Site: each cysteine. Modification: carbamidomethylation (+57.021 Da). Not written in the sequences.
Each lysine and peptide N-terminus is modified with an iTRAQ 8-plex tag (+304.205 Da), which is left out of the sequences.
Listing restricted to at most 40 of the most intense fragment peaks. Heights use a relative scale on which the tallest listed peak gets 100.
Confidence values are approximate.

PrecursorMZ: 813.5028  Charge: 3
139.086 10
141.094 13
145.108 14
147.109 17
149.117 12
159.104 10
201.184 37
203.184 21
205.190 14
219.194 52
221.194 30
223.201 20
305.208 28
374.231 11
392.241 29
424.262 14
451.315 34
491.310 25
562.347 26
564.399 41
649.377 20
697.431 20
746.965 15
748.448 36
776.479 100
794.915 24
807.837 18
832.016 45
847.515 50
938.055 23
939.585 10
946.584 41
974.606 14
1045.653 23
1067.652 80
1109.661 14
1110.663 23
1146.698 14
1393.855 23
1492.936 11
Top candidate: SVASVVVVGQKPDIK (almost certain, 99%)
Mods: only the fixed ones; Calculated mass: 2437.5036 Da; Precursor mass error: -7.0 ppm; Share of listed intensity explained: 56%; Cleavages seen: 11 of 14; Species: Phaeodactylum tricornutum; Neutral mass: 2437.487 Da; Order not fixed by the main ion series: G9-K11, P12-D13
Fragment assignments:
y1 451.32
y2 564.40
y4 776.48
y7 1393.86
y7++ 697.43
y8 1492.94
y8++ 746.97
y13++ 974.61
b1 392.24
b2 491.31
b3 562.35
b4 649.38
b5 748.45
b6 847.52
b7 946.58
b8 1045.65
b11++ 832.02
b13++ 938.06
p-NH3+++ 807.84

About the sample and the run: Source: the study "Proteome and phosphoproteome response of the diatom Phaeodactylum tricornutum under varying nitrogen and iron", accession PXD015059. Organism(s): Phaeodactylum tricornutum. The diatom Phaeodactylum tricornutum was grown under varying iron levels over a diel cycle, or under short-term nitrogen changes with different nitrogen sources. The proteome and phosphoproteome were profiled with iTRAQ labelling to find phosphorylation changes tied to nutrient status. Experimental condition: material: cells. The digesting enzyme was trypsin. The mass spectrometer was LTQ Orbitrap Velos.